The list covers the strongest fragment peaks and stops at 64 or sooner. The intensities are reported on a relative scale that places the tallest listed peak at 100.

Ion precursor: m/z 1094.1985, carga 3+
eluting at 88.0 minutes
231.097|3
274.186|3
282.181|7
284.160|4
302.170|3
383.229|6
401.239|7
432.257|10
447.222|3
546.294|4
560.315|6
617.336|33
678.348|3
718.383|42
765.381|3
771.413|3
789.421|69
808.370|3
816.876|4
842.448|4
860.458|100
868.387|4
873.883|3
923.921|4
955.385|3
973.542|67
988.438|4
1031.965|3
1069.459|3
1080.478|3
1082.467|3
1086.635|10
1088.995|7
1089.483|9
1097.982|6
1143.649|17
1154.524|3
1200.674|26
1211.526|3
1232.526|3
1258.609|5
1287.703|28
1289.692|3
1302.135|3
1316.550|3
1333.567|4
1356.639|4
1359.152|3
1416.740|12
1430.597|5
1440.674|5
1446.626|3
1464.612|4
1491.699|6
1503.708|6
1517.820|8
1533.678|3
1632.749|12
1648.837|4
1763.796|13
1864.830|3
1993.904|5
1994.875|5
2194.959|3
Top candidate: VSLTYNSPIEHDFEMTESGGLLAATGQGTVR, confident
Modified residues: none | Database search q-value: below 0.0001 | Precursor neutral mass: 3279.574 Da
Fragment ions: 231.097 (TE internal), 274.186 (y2), 282.181 (b3-H2O), 284.160 (SLT-H2O internal), 302.170 (SLT internal), 383.229 (b4-H2O), 401.239 (b4), 432.257 (y4), 546.294 (b5-H2O), 560.315 (y5), 617.336 (y6), 678.348 (b6), 718.383 (y7), 765.381 (b7), 771.413 (y8-H2O), 789.421 (y8), 808.370 (b14-NH3^2), 816.876 (b14^2), 842.448 (y9-H2O), 860.458 (y9), 873.883 (b15-NH3^2), 923.921 (b16-H2O^2), 973.542 (y10), 988.438 (b17-H2O^2), 1031.965 (b18-H2O^2), 1069.459 (b19^2), 1086.635 (y11), 1089.483 (b20-NH3^2), 1097.982 (b20^2), 1143.649 (y12), 1154.524 (b21^2), 1200.674 (y13), 1258.609 (y24^2), 1287.703 (y14), 1302.135 (y25^2), 1356.639 (b12), 1359.152 (y26^2), 1416.740 (y15), 1440.674 (y27^2), 1503.708 (b13), 1632.749 (b14), 1648.837 (y17), 1763.796 (b15), 1864.830 (b16), 1993.904 (b17), 2194.959 (b20)

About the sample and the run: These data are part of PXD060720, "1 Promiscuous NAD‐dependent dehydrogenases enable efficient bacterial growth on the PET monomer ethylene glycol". The sample was sourced from Paracoccus denitrificans SD1. Experimental condition: material: cells. Peptides were generated by digestion with trypsin. Which instrument and fragmentation? Orbitrap Exploris 480 and HCD.